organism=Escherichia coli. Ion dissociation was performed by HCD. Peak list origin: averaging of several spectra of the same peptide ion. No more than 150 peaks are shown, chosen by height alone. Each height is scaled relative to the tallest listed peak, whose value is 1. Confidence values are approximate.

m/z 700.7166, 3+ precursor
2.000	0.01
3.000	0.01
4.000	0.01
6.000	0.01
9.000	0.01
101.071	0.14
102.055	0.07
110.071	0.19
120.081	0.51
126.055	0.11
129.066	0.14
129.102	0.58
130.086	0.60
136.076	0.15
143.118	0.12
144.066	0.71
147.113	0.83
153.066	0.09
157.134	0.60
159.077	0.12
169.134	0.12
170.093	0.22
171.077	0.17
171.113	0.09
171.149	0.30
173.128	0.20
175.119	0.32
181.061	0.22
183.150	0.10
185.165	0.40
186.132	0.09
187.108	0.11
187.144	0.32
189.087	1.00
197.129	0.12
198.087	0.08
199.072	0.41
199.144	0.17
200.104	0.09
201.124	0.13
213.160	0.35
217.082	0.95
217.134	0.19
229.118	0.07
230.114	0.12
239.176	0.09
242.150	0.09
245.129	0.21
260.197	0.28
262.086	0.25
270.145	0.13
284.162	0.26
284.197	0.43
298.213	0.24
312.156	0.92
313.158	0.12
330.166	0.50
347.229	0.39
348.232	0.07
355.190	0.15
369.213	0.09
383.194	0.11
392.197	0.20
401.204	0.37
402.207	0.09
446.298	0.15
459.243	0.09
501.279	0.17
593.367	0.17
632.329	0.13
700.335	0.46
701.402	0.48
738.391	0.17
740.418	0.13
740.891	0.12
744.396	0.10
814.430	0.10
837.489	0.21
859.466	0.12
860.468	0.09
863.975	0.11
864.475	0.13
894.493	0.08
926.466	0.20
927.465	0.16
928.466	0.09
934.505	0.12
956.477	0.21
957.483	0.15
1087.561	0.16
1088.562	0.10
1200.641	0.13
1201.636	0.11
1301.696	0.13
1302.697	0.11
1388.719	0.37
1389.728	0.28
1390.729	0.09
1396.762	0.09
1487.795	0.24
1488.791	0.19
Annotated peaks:
* 369.213 = y3
* 859.466 = y7
* 1087.561 = y9
* 1200.641 = y10
* 1301.696 = y11
* 1388.719 = y12
* 1487.795 = y13
* 744.396 = y13^2
* 217.082 = b2
* 330.166 = b3
* 401.204 = b4
* 956.477 = y8-NH3
* 199.072 = b2-H2O
* 312.156 = b3-H2O
* 383.194 = b4-H2O
* 189.087 = a2
* 284.197 = int. ALV
* 298.213 = int. IAL
* 392.197 = int. PFF
* 120.081 = F immonium
* 313.158 = b3-H2O iso1
* 402.207 = b4 iso1
* 860.468 = y7 iso1
* 957.483 = y8-NH3 iso1
* 1088.562 = y9 iso1
* 1201.636 = y10 iso1
* 1302.697 = y11 iso1
* 1389.728 = y12 iso1
* 1390.729 = y12 iso2
* 1488.791 = y13 iso1
Leading candidate: DTIALVVSTLNNPFFVSLK and a sodium ion in place of a proton (+21.982 Da), position not fixed by the fragments
Probability correct: 99%
Protein: Ribose import binding protein RbsB (rbsB, P02925) | Protein's organism: Escherichia coli